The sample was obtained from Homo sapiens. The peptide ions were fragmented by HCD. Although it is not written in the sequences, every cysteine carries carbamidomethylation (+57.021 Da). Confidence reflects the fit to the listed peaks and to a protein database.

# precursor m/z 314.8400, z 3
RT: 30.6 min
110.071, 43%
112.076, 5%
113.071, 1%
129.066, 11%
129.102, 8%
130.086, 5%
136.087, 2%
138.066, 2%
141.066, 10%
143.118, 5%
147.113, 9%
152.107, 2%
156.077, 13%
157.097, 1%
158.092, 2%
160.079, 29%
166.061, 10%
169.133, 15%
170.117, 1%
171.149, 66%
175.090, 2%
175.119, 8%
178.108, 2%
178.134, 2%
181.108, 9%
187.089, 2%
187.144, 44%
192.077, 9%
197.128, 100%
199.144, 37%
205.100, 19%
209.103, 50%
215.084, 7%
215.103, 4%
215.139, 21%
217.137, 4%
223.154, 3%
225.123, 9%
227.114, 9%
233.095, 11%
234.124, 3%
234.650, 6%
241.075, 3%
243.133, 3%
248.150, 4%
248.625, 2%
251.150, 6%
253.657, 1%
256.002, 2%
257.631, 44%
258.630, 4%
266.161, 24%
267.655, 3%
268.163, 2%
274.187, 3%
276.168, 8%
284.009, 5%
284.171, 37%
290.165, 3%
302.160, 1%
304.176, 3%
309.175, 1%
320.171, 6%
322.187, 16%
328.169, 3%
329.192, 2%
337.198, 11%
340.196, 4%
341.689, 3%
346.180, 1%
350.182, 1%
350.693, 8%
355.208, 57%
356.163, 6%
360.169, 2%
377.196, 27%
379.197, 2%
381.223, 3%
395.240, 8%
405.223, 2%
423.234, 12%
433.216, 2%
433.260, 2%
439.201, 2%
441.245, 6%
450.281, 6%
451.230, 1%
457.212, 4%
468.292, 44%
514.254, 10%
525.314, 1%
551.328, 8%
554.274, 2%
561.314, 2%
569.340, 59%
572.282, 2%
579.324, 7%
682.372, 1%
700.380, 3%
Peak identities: 147.113 y1 | 284.171 y2 | 355.208 y3 | 178.108 y3^2 | 468.292 y4 | 234.650 y4^2 | 569.340 y5 | 700.380 y6 | 350.693 y6^2 | 243.133 b2 | 129.102 y1-H2O | 130.086 y1-NH3 | 266.161 y2-H2O | 337.198 y3-H2O | 450.281 y4-H2O | 551.328 y5-H2O | 276.168 y5-H2O^2 | 682.372 y6-H2O | 341.689 y6-H2O^2 | 225.123 b2-H2O | 356.163 b3-H2O | 457.212 b4-H2O | 215.139 a2 | 346.180 a3 | 322.187 int(LAH) | 423.234 int(TLAH) | 110.071 imm. H
Possible peptides: {"ELMTLAHK": "confident"}
Modified residues: none
Chemical formula: C41H71N11O12S
Calculated mass: 941.5004 Da
Protein: Serine-threonine kinase receptor-associated protein (STRAP, Q9Y3F4)
Position in protein: 93-100
Taxon: Homo sapiens
Observed mass: 941.498 Da
Residues the ladder does not order: E1-L2